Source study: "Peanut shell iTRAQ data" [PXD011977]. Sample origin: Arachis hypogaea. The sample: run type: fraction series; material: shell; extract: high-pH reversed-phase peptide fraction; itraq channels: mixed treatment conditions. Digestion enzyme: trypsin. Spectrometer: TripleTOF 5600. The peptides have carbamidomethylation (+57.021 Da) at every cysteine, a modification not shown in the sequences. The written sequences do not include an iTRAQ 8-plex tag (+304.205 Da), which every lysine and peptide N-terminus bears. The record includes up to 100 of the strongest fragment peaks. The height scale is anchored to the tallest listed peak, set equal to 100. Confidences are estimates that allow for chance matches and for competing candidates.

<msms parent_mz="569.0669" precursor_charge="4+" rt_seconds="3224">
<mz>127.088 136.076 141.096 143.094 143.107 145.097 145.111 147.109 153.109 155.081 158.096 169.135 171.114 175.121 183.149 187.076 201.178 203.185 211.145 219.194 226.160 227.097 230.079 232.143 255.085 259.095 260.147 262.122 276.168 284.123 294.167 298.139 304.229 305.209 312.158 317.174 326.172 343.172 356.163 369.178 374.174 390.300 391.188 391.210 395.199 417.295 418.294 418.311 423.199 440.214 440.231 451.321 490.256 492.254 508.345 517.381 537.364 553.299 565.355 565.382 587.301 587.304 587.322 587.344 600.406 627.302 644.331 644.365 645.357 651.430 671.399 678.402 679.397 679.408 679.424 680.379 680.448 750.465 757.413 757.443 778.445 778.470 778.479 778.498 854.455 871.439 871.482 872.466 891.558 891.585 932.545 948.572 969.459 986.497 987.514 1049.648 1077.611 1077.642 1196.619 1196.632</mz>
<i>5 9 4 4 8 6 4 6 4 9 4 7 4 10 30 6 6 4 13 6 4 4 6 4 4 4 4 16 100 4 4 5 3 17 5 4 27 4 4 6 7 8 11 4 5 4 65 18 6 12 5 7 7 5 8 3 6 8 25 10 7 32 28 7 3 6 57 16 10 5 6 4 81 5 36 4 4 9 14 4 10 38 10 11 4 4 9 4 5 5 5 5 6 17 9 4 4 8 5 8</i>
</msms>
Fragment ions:
- y1+, 175.121
- y2+, 276.168
- int GEP, 284.123
- tag ion, 305.209
- int PID, 326.172
- int GPVD, 369.178
- y3-NH3+, 374.174
- a1+, 390.300
- y3+, 391.188
- b1+, 418.294
- int PIDN, 440.214
- y4+, 490.256
- a2+, 537.364
- int PIDNL, 553.299
- b2+, 565.355
- y5+, 587.322
- y6-NH3+, 627.302
- y6+, 644.331
- b3+, 679.408
- y7+, 757.413
- b4+, 778.479
- b5+, 891.558
- b6+, 948.572
- y9-NH3+, 969.459
- y9+, 986.497
- b7+, 1077.611
- y11+, 1196.632
Plausible peptides:
1) IFNVLGEPIDNLGPVDTR - 0.99
Chemical formula: C95[13C]7H165N26[15N]O31; Calculated monoisotopic mass: 2272.2370 Da; Mass error: +0.7 ppm; Intensity explained: 43%; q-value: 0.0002; Neutral mass: 2272.238 Da